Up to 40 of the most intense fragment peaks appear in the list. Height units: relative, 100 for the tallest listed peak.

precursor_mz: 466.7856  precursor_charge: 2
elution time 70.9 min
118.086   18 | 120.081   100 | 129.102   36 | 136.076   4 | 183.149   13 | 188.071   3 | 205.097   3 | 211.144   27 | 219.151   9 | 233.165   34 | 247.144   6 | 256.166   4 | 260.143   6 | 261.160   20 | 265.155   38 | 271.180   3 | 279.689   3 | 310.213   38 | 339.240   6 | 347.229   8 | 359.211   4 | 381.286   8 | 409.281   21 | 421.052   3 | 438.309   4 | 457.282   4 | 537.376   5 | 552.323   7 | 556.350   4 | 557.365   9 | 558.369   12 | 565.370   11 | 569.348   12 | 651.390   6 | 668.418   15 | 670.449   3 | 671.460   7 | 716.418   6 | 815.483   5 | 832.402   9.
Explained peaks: 120.081 imm. F; 265.155 y2; 310.213 internal-PLV; 409.281 internal-PLVV; 118.086 y1; 668.418 b6; 569.348 b5; 552.323 b5-NH3; 247.144 y2-H2O; 339.240 internal-KPL; 260.143 b2; 651.390 b6-NH3; 815.483 b7; 556.350 internal-PLVVF; 438.309 internal-KPLV
Peptide: MKPLVVFV (98%)
Mods: none | Share of listed intensity explained: 54% | Bond coverage: 4 of 7 | From protein: UMP-CMP kinase (CMPK1, P30085) | Residues: 1-8 | Measured neutral mass: 931.557 Da | Order taken from the database: M1-K2, P3-V5

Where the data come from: The study covers Escherichia coli and Homo sapiens. A549 cells infected with Salmonella enterica; MAPP proteasome-peptide isolation, proteasome pull-down and whole-cell extract; trypsin digestion for shotgun; label-free LC-MS/MS on Orbitrap Exploris 480. Conditions of this sample: strain: A549; material: cells. Proteolytic digestion was not part of the sample preparation. Instrument used: Orbitrap Exploris 480. Fragmentation used: HCD.